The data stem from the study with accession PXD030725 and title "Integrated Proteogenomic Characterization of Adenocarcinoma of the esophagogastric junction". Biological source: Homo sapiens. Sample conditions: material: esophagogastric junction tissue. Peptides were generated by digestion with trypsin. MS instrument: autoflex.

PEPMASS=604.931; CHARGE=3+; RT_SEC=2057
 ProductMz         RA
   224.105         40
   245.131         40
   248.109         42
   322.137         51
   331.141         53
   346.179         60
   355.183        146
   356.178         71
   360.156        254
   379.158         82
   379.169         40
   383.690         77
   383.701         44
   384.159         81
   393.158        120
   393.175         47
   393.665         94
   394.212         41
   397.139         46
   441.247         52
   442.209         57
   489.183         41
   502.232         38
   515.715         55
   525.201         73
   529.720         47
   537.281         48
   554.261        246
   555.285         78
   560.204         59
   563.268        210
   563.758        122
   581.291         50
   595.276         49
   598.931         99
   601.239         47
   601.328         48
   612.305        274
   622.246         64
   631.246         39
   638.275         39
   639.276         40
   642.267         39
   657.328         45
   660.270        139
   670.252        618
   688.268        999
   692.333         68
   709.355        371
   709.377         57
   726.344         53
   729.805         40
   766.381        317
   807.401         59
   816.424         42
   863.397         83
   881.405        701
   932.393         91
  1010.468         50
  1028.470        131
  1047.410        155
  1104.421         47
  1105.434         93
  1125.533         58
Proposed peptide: GAHGDSYPFDGPGNTLAH - confident, 99%
Formula: C79H109N23O27; Calculated monoisotopic mass: 1811.7863 Da; Explained intensity: 76%; Cleavages seen: 9 of 17; Source protein: Matrilysin (MMP7, P09237); Organism: Homo sapiens; Specificity: one end was not made by the enzyme
Fragment matches: 441.247 is y4; 555.285 is y5 +N; 612.305 is y6 +G; 709.355 is y7 +P; 355.183 is y7^2+; 766.381 is y8 +G; 383.690 is y8^2+; 881.405 is y9 +D; 1028.470 is y10 +F; 1125.533 is y11 +P; 563.268 is y11^2+; 525.201 is b6; 688.268 is b7 +Y; 393.158 is b8^2+ +P; 932.393 is b9 +F; 1047.410 is b10 +D; 1104.421 is b11 +G; 601.239 is b12^2+ +P; 537.281 is y5-18; 595.276 is y6-17; 692.333 is y7-17; 346.179 is y7-18^2+; 863.397 is y9-18; 1010.468 is y10-18; 554.261 is y11-18^2+; 248.109 is b3-18; 670.252 is b7-18; 384.159 is b8-18^2+; 660.270 is a7; 598.931 is precursor-18^3+; 360.156 is internal PFD